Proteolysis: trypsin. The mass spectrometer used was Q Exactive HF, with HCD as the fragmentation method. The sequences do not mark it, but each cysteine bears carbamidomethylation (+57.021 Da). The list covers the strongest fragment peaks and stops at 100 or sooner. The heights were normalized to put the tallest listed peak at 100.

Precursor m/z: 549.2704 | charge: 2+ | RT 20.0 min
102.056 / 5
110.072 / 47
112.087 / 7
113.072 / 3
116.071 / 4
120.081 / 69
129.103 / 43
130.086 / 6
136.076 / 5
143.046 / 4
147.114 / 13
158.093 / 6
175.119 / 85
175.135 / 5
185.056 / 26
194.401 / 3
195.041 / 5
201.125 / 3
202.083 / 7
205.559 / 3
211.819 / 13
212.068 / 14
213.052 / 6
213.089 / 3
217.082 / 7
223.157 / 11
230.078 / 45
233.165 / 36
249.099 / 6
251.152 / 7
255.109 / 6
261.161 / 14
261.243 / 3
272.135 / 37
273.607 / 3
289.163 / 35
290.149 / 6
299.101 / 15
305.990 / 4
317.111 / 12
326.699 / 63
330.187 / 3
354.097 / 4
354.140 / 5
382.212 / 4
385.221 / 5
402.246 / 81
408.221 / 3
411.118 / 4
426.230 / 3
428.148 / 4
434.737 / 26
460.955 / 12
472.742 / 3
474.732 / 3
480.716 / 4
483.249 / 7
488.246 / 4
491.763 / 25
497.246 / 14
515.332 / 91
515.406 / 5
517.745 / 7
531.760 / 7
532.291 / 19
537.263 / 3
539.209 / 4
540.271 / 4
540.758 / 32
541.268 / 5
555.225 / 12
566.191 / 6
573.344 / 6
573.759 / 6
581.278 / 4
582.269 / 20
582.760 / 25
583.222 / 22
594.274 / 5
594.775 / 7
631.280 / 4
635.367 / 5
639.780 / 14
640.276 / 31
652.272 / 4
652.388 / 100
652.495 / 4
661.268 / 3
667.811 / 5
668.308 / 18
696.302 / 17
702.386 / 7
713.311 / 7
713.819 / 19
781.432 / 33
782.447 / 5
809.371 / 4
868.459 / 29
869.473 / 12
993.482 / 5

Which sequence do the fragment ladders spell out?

Precursor m/z = 549.2704, charge = 2+, neutral mass = 1096.526 Da.

y ladder as read from the C-terminus, with water plus a proton (19.018) as the base:
y1 175.119: +156.101 = R
y2 289.163: +114.044 = N
y3 402.246: +113.083 = L/I
y4 515.332: +113.086 = L/I
y5 652.388: +137.056 = H
y6 781.432: +129.044 = E
y7 868.459: +87.027 = S
From the last y ion to the intact peptide (MH+): 229.07 = a gap (could be D + N, in either order)

The b series is read from the N-terminus and starts from a proton (1.007):
b2 230.078: +229.071 = a gap (could be D + N, in either order)
b3 317.111: +87.033 = S
b5 583.222: +266.111 = a gap (could be E + H, in either order)
b6 696.302: +113.080 = L/I
b7 809.371: +113.069 = L/I
Taking water and the last b ion from MH+ leaves 270.15 = a gap (could be N + R, in either order)

These steps get as far as (229.071 Da)SEHLLNR, leaving the gaps open. Any L could be I.

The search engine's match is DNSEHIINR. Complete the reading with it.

Gap 229.071 -> DN (229.070)
Its calculated mass is 1096.526 Da, and the precursor gives 1096.526.

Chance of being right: 0.99
Marked peaks:
| m/z | ion |
|---|---|
| 102.056 | E immonium |
| 110.072 | H immonium |
| 112.087 | R-NH3 immonium |
| 158.093 | y1-NH3 |
| 175.119 | y1 |
| 202.083 | a2 |
| 212.068 | b2-H2O |
| 213.052 | b2-NH3 |
| 217.082 | int(SE) |
| 223.157 | int(HI-CO) |
| 230.078 | b2 |
| 251.152 | int(HI) |
| 272.135 | y2-NH3 |
| 289.163 | y2 |
| 299.101 | b3-H2O |
| 317.111 | b3 |
| 326.699 | y5 2+ |
| 354.140 | int(SEH) |
| 382.212 | y6-H2O 2+ |
| 385.221 | y3-NH3 |
| 402.246 | y3 |
| 426.230 | y7-NH3 2+ |
| 428.148 | b4-H2O |
| 434.737 | y7 2+ |
| 483.249 | y8-NH3 2+ |
| 491.763 | y8 2+ |
| 515.332 | y4 |
| 540.271 | parent-H2O 2+ |
| 540.758 | parent-NH3 2+ |
| 566.191 | b5-NH3 |
| 583.222 | b5 |
| 635.367 | y5-NH3 |
| 652.388 | y5 |
| 696.302 | b6 |
| 781.432 | y6 |
| 809.371 | b7 |
| 868.459 | y7 |